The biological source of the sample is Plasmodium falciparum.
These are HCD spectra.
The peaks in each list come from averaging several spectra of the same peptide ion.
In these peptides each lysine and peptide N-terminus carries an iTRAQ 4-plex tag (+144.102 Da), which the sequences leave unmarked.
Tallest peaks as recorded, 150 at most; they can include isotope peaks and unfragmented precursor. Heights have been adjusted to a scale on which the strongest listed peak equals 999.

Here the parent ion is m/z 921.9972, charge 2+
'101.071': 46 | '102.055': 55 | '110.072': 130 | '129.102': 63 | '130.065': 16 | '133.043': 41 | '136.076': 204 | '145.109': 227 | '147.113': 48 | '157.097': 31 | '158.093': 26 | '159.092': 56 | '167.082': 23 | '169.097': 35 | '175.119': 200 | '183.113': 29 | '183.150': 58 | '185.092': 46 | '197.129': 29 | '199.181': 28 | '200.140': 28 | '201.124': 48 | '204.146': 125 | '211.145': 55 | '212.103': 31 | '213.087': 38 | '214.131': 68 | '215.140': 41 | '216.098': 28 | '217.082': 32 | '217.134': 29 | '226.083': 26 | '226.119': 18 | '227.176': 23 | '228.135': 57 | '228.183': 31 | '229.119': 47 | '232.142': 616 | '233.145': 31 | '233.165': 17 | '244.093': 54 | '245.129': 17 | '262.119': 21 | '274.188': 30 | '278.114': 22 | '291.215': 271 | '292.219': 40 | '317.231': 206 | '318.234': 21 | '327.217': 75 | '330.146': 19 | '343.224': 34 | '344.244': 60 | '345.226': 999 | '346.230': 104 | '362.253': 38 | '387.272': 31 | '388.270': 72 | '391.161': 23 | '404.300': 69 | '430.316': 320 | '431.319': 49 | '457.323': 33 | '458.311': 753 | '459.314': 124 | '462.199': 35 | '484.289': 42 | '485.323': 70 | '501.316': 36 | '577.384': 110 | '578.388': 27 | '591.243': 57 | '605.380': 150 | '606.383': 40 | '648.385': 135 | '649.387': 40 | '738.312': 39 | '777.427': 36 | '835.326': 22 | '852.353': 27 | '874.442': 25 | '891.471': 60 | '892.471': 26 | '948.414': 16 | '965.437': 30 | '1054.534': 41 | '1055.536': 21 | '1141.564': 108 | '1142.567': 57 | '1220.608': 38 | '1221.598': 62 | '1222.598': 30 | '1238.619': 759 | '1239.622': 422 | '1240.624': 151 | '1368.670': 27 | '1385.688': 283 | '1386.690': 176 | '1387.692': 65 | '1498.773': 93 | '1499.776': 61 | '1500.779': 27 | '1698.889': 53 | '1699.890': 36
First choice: SIIFPSYNEFNLVR
Est. probability: 99%
Modifications: only the fixed ones
Molecular formula: C84[13C]3H131N20[15N]O23
Monoisotopic mass: 1841.9798 Da
Explained intensity: 81%
Peak annotations:
* 102.055 = E immonium
* 136.076 = Y immonium
* 145.109 = cleaved tag
* 157.097 = internal-PS-CO
* 158.093 = y1-NH3
* 167.082 = internal-PS-H2O
* 175.119 = y1
* 185.092 = internal-PS
* 199.181 = internal-II-CO
* 200.140 = internal-NL-CO
* 204.146 = a1
* 216.098 = internal-NE-CO
* 217.134 = internal-FP-CO
* 226.083 = internal-NE-H2O
* 227.176 = internal-II
* 228.135 = internal-NL
* 232.142 = b1
* 233.145 = b1 isotope
* 244.093 = internal-NE
* 245.129 = internal-FP
* 262.119 = internal-FN
* 274.188 = y2
* 278.114 = internal-YN
* 317.231 = a2
* 318.234 = a2 isotope
* 327.217 = b2-H2O
* 345.226 = b2
* 346.230 = b2 isotope
* 387.272 = y3
* 391.161 = internal-NEF
* 430.316 = a3
* 431.319 = a3 isotope
* 458.311 = b3
* 459.314 = b3 isotope
* 462.199 = internal-PSYN
* 484.289 = y4-NH3
* 501.316 = y4
* 577.384 = a4
* 578.388 = a4 isotope
* 591.243 = internal-PSYNE
* 605.380 = b4
* 606.383 = b4 isotope
* 648.385 = y5
* 649.387 = y5 isotope
* 738.312 = internal-PSYNEF
* 777.427 = y6
* 874.442 = y7-NH3
* 891.471 = y7
* 892.471 = y7 isotope
* 1054.534 = y8
* 1055.536 = y8 isotope
* 1141.564 = y9
* 1142.567 = y9 isotope
* 1220.608 = y10-H2O
* 1221.598 = y10-NH3
* 1222.598 = y10-NH3 isotope
* 1238.619 = y10
* 1239.622 = y10 isotope
* 1240.624 = y10 2nd isotope
* 1368.670 = y11-NH3
* 1385.688 = y11
* 1386.690 = y11 isotope
* 1387.692 = y11 2nd isotope
* 1498.773 = y12
* 1499.776 = y12 isotope
* 1500.779 = y12 2nd isotope